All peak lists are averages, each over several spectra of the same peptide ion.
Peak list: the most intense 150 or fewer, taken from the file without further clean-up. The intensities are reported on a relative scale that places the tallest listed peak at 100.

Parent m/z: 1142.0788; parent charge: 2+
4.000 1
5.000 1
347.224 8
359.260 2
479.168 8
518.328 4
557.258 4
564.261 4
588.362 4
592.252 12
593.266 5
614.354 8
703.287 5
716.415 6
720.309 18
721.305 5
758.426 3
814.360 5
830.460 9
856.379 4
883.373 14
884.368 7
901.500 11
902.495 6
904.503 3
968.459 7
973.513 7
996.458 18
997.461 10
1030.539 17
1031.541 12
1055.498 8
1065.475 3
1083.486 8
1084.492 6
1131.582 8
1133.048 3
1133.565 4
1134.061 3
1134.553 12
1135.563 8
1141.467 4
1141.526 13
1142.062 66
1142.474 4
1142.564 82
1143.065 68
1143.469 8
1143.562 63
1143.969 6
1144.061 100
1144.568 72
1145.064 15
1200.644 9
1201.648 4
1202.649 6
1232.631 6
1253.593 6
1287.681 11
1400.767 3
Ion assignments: y3 = 347.22, y6 = 588.36, y7 = 716.42, y8 = 830.46, y9 = 901.50, y10 = 1030.54, y12 = 1200.64, y13 = 1287.68, y14 = 1400.77, b4 = 479.17, b5 = 592.25, b6 = 720.31, b7 = 883.37, b8 = 996.46, b9 = 1083.49, b11 = 1253.59, b6-NH3 = 703.29, b9-H2O = 1065.48, a5 = 564.26, a8 = 968.46, a9 = 1055.50, p-H2O^2+ = 1133.05, p-NH3^2+ = 1133.57, p^2+ = 1142.06, b6 isotope = 721.31, b7 isotope = 884.37, y9 isotope = 902.50, b8 isotope = 997.46, y10 isotope = 1031.54, b9 isotope = 1084.49, p-NH3^2+ isotope = 1134.06, p^2+ isotope = 1142.56, p^2+ 2nd isotope = 1143.07, p^2+ 3rd isotope = 1143.56, y12 isotope = 1201.65
Best match: YDEALQYISGLEANQAGLTVK (near certain)
Modifications: none
Share of listed intensity explained: 63%
Bond coverage: 12 of 20

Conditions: The sample was obtained from Zea mays. How were the ions fragmented? By CID.